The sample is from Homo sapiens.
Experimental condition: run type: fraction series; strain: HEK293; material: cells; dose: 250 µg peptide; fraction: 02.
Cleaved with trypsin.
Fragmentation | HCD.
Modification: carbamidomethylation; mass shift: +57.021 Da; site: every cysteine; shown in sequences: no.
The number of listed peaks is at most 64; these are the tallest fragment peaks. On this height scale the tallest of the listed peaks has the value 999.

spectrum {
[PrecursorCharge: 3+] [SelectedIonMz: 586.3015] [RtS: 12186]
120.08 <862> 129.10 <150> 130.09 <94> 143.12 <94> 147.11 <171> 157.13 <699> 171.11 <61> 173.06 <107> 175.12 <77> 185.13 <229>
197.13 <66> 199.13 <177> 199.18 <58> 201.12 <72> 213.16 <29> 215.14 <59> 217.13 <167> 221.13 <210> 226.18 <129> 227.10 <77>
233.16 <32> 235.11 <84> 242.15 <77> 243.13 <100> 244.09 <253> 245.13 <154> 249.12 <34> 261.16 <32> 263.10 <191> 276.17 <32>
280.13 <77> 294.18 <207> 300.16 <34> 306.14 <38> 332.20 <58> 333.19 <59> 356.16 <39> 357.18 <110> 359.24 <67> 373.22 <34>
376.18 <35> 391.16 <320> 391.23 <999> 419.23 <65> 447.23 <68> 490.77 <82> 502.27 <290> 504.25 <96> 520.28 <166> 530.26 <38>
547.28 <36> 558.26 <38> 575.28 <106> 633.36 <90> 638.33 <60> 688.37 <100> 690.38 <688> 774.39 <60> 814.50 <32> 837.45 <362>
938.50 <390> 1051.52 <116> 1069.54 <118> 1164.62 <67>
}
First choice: AIFDQLMTFGIEPFK (99%)
Chemical formula: C84H125N17O22S
Intensity explained: 84%
Cleavages seen: 13 of 14
Source protein: Condensin complex subunit 3 (NCAPG, Q9BPX3)
Explained peaks: 147.11 [y1]; 294.18 [y2]; 391.23 [y3]; 520.28 [y4]; 633.36 [y5]; 690.38 [y6]; 837.45 [y7]; 419.23 [y7²⁺]; 938.50 [y8]; 1069.54 [y9]; 185.13 [b2]; 332.20 [b3]; 447.23 [b4]; 575.28 [b5]; 688.37 [b6]; 129.10 [y1-H2O]; 130.09 [y1-NH3]; 276.17 [y2-H2O]; 373.22 [y3-H2O]; 502.27 [y4-H2O]; 1051.52 [y9-H2O]; 1164.62 [y10-H2O]; 157.13 [a2]; 547.28 [a5]; 143.12 [int. GI-CO]; 171.11 [int. GI]; 215.14 [int. IE-CO]; 221.13 [int. TF-CO]; 227.10 [int. EP]; 233.16 [int. IF-CO]; 235.11 [int. FD-CO]; 242.15 [int. QL]; 243.13 [int. IE]; 244.09 [int. DQ]; 245.13 [int. LM]; 249.12 [int. TF]; 261.16 [int. IF]; 263.10 [int. FD]; 300.16 [int. GIE]; 306.14 [int. TFG]; 357.18 [int. DQL]; 376.18 [int. IFD]; 391.16 [int. FDQ]; 120.08 [immonium F]